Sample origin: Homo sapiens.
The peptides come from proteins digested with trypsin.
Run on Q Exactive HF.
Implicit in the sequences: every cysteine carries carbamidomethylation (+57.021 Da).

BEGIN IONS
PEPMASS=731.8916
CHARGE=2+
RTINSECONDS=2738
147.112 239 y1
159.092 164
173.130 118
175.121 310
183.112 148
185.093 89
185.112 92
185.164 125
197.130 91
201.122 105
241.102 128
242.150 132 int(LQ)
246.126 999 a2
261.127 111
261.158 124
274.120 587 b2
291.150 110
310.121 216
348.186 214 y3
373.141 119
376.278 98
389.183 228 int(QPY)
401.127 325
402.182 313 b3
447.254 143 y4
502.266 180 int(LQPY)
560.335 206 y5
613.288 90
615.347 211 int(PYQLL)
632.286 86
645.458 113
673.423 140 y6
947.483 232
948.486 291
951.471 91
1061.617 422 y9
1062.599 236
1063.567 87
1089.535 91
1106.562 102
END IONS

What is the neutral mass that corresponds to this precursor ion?
Neutral mass: 1461.769 Da; formula: (m/z − 1.00728) × 2.

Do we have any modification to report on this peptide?
No modifications to list.

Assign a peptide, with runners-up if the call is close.
CLQPYQLLVNSK
Conf.: secure, 99%
Close rivals: none found

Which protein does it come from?
Melanophilin (MLPH, Q9BV36), residues 67 to 78.